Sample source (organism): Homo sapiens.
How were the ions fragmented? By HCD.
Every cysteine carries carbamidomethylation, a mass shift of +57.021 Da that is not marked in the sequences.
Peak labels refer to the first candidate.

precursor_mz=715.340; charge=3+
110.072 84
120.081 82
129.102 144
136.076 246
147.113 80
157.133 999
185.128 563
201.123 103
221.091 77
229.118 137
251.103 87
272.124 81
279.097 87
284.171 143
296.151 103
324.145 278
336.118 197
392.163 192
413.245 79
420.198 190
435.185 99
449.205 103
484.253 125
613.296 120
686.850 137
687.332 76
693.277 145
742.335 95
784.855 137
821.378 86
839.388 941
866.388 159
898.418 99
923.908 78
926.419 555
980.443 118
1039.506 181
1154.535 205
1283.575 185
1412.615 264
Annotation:
147.113: y1
284.171: y2
484.253: y4
613.296: y5
742.335: y6
839.388: y7
420.198: y7²⁺
926.419: y8
1039.506: y9
1154.535: y10
1283.575: y11
1412.615: y12
784.855: y14²⁺
866.388: y15²⁺
923.908: y16²⁺
980.443: y17²⁺
185.128: b2
129.102: y1-H2O
821.378: y7-H2O
157.133: a2
201.123: int LS
221.091: int YG
229.118: int LD
251.103: int DY-CO
279.097: int DY
336.118: int DYG
435.185: int DYGV
449.205: int LDYG
110.072: imm. H
136.076: imm. Y
Likeliest peptide: AILDYGVEEDLSPEEAEHK 99%
Mods: none
Formula: C93H142N22O36
Theoretical neutral mass: 2142.9957 Da
Intensity explained: 84%
Bond coverage: 15 of 18
Organism: Homo sapiens
Precursor neutral mass: 2142.998 Da
Order taken from the database: A1-I2, G6-V7, A16-E17